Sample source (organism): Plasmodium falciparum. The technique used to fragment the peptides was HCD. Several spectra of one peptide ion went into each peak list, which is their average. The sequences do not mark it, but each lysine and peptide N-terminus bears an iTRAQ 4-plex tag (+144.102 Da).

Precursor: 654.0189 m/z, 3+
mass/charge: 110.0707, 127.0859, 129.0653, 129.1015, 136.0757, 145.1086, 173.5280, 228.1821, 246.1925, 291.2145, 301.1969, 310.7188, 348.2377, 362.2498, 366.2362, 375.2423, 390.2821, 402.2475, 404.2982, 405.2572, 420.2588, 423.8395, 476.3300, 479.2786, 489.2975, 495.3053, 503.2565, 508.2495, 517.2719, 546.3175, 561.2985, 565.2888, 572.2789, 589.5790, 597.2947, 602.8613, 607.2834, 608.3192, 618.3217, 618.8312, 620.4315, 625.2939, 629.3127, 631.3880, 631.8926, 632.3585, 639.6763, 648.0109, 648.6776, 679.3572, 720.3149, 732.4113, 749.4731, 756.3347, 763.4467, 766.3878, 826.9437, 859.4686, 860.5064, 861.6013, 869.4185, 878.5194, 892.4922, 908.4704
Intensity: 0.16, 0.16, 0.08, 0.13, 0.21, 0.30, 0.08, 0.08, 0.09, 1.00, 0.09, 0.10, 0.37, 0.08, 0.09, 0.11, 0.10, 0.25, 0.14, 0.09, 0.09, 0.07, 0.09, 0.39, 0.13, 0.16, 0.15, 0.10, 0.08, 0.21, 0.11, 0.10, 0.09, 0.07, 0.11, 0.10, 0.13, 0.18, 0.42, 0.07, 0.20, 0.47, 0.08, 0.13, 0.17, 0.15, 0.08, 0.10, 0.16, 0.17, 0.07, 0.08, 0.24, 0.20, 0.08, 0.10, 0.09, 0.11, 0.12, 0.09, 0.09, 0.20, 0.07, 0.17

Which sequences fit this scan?
YSTEMINVEEGKK, near certain, 99%

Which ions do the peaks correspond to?
136.0757: imm Y | 145.1086: tag ion | 291.2145: y1 | 310.7188: y3²⁺ | 366.2362: y4-H2O²⁺ | 375.2423: y4²⁺ | 489.2975: y6²⁺ | 546.3175: y7²⁺ | 597.2947: a4 | 602.8613: y8²⁺ | 607.2834: b4-H2O | 620.4315: y3 | 625.2939: b4 | 648.0109: parent-H2O³⁺ | 749.4731: y4 | 756.3347: b5 | 826.9437: y12²⁺ | 860.5064: y5-H2O | 869.4185: b6 | 878.5194: y5

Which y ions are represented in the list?
y1, y3, y4, y5, y6, y7, y8 and y12.

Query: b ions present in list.
b4, b5 and b6.

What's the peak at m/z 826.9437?
Peak at m/z 826.9437, assigned y12²⁺: the last 12 residues (STEMINVEEGKK), charge 2+.